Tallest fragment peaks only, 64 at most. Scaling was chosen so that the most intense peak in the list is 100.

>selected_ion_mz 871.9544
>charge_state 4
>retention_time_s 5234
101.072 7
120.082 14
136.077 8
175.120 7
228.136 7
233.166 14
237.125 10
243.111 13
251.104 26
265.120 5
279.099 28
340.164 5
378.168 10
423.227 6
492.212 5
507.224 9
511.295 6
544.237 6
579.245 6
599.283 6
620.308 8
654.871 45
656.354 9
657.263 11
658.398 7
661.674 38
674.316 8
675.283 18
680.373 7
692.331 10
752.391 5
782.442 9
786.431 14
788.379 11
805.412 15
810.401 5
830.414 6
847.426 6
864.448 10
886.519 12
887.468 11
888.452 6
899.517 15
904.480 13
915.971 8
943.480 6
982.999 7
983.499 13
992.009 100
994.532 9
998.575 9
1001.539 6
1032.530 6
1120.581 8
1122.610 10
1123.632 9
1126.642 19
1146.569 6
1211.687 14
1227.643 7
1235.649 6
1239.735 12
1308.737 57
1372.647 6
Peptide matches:
* DYVNSLLVQGGVGSLPGTSNSMPPLDVENIQKR (0.99)
Modifications: none | Mass error: +6.2 ppm | Explained intensity: 64% | Neutral mass: 3483.788 Da | Residues the ladder does not order: D1-Y2, G10-V12, G13-L15, G17-T18, S19-M22, P24-L25, V27-E28, N29-K32
Peak labels:
| m/z | ion |
|---|---|
| 175.120 | y1 +R |
| 658.398 | y5 |
| 886.519 | y7 +VE |
| 1001.539 | y8 +D |
| 1211.687 | y10 +PL |
| 1308.737 | y11 +P |
| 654.871 | y11^2 |
| 864.448 | y15^2 |
| 943.480 | y17^2 +GT |
| 992.009 | y18^2 +P |
| 661.674 | y18^3 |
| 1120.581 | y21^2 +GSL |
| 279.099 | b2 +DY |
| 378.168 | b3 +V |
| 492.212 | b4 +N |
| 579.245 | b5 +S |
| 692.331 | b6 +L |
| 805.412 | b7 +L |
| 904.480 | b8 +V |
| 1032.530 | b9 +Q |
| 982.999 | y18-H2O^2 |
| 983.499 | y18-NH3^2 |
| 674.316 | b6-H2O |
| 788.379 | b7-NH3 |
| 1227.643 | b12-H2O |
| 251.104 | a2 |
| 228.136 | int. VQ |
| 243.111 | int. QGG |
| 423.227 | int. PPLD |
| 544.237 | int. PGTSNS |
| 101.072 | immonium Q |
| 136.077 | immonium Y |

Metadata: This one is from Homo sapiens. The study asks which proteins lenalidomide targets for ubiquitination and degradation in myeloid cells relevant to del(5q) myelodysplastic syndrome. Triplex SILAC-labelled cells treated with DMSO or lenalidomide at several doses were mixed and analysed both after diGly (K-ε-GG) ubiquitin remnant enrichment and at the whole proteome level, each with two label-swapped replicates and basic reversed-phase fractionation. Conditions of this sample: extract: whole proteome; method: triplex SILAC (light/medium/heavy), basic reversed-phase fractionation, Q Exactive; silac mix: light DMSO, medium lenalidomide 1 uM, heavy lenalidomide 10 uM; fraction: 21. The enzyme used for digestion was trypsin. Fragmented by HCD.